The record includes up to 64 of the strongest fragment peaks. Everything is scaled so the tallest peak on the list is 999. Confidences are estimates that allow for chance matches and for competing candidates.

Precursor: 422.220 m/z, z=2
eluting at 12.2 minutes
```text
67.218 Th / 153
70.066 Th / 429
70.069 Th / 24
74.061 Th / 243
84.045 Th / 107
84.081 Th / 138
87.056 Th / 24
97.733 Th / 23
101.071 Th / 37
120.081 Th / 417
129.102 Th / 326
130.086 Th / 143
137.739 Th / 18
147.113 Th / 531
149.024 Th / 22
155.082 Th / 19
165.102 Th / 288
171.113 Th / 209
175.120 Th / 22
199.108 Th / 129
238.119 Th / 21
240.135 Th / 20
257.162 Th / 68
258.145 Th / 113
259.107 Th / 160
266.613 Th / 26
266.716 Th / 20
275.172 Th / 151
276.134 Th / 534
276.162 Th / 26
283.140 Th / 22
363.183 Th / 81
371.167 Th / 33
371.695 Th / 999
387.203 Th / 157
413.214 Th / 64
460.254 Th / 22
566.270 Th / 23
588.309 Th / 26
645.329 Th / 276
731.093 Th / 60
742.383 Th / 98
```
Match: TPGQNAQK
Match confidence: 99%
PTMs: none
Elemental formula: C34H58N12O13
Theoretical neutral mass: 842.4246 Da
Intensity explained: 68%
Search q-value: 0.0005
Protein match: Eukaryotic translation initiation factor 4 gamma 2 (EIF4G2, P78344)
Location: 42-49
Organism: Homo sapiens
Neutral mass: 842.425 Da
Residues whose order the peaks leave open: N5-A6
Peaks accounted for:
ion	m/z
imm. P	70.066
a1	74.061
imm. Q-NH3	84.045
imm. K-NH3	84.081
imm. N	87.056
imm. Q	101.071
y1-H2O	129.102
y1-NH3	130.086
y1	147.113
internal PG	155.082
a2	171.113
b2	199.108
b3-H2O	238.119
y2-H2O	257.162
y2-NH3	258.145
y2	275.172
internal PGQ	283.140
y7-NH3++	363.183
internal GQNA	371.167
y7++	371.695
precursor-H2O++	413.214
y4	460.254
y5	588.309
y6	645.329
y7	742.383

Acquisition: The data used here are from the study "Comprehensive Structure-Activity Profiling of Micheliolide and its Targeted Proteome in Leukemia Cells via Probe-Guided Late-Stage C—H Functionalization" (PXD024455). Origin (species): Homo sapiens. Sample conditions: strain: M9-ENL1; material: cell lysate; extract: neutravidin pull-down with biotinylated micheliolide probe. Cleavage enzyme: trypsin. Precursors were fragmented using HCD; instrument: Q Exactive Plus.